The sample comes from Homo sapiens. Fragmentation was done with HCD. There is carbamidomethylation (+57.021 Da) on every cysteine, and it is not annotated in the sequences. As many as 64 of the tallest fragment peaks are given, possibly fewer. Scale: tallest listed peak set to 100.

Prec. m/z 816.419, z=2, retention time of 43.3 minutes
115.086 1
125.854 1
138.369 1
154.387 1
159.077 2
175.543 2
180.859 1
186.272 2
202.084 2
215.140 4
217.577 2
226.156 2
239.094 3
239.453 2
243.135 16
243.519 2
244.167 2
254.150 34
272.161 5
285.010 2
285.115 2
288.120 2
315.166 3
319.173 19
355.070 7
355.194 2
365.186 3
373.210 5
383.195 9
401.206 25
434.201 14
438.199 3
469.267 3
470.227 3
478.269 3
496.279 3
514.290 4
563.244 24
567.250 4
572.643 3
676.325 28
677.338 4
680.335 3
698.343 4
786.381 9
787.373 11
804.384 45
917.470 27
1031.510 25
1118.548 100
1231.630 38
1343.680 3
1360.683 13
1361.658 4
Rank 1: GTLEISNIQIEDSGR
Probability: 0.99
PTMs: none
Protein's organism: Homo sapiens
Observed mass: 1630.823 Da
Identified fragments:
  159.077 b2
  202.084 internal SN
  215.140 internal TL
  243.135 internal LE
  244.167 a3
  254.150 b3-H2O
  272.161 b3
  315.166 internal ISN
  319.173 y3
  373.210 a4
  383.195 b4-H2O
  401.206 b4
  434.201 y4
  496.279 b5-H2O
  514.290 b5
  563.244 y5
  676.325 y6
  698.343 b7-NH3
  786.381 y7-H2O
  804.384 y7
  917.470 y8
  1031.510 y9
  1118.548 y10
  1231.630 y11
  1360.683 y12